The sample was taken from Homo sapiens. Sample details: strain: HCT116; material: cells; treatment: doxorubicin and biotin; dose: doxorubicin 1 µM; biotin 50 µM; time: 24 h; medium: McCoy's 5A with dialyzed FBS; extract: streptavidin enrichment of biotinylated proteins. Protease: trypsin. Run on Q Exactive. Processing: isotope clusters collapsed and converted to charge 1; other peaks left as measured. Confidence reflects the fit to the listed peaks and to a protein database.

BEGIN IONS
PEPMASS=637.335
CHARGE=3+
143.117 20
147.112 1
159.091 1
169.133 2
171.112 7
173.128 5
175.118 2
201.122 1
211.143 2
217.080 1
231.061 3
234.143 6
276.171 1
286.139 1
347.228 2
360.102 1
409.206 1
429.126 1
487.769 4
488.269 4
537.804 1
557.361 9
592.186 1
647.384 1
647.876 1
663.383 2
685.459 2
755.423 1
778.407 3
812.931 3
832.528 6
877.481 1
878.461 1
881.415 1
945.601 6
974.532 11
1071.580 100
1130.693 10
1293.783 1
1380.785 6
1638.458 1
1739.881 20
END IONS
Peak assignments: 143.117: a2 | 147.112: y1 | 171.112: b2 | 234.143: y2 | 286.139: b3 | 347.228: y3 | 360.102: internal DDE | 557.361: y5 | 647.384: y11 2+ | 685.459: y6 | 755.423: y13 2+ | 812.931: y14 2+ | 832.528: y7 | 1130.693: y10 | 1380.785: y12 | 1739.881: y15
Best match: GIDDESYGQIFKPIISK (99%)
Mods: none; Formula: C87H136N20O28; Calculated mass: 1908.9833 Da; Share of listed intensity explained: 38%; Bonds covered: 12 of 16; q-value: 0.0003; Taxon: Homo sapiens